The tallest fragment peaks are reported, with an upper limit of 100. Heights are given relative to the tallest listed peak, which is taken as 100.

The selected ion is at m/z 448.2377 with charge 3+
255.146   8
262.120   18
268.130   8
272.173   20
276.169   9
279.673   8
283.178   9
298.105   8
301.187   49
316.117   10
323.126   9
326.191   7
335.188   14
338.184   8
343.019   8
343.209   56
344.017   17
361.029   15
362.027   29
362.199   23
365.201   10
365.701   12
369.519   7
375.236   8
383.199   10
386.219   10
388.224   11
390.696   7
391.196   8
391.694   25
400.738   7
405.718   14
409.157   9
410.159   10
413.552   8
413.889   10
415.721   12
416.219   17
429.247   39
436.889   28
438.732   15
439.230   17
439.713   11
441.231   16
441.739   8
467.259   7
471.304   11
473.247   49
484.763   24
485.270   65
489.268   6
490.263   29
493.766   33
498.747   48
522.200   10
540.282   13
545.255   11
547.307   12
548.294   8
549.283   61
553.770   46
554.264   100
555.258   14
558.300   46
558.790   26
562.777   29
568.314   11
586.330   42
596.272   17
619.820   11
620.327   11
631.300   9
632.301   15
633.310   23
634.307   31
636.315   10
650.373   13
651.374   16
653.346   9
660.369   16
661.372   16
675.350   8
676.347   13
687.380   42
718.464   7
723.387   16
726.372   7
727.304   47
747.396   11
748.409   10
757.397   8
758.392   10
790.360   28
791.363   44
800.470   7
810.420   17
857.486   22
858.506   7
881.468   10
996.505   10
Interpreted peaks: 343.209 is y3; 471.304 is y4; 279.673 is y5++; 687.380 is y6; 800.470 is y7; 400.738 is y7++; 857.486 is y8; 429.247 is y8++; 493.766 is y9++; 549.283 is b10++; 335.188 is y6-H2O++; 484.763 is y9-H2O++; 540.282 is b10-H2O++
Ranked matches:
1) NIEEGLESKPAR, probability 99%
Modifications: none; Calculated mass: 1341.6888 Da; Cleavages seen: 8 of 11; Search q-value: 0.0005; Organism: Myxococcus xanthus; Termini: one end was not made by the enzyme; Order taken from the database: N1-E3, A11-R12

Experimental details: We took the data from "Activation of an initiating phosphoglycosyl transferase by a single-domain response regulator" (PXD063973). The biological material was derived from Myxococcus xanthus DK 1622. Conditions of this sample: strain: DK1622 background; material: cells. The peptides come from proteins digested with trypsin. Instrument: Orbitrap Exploris 480, HCD.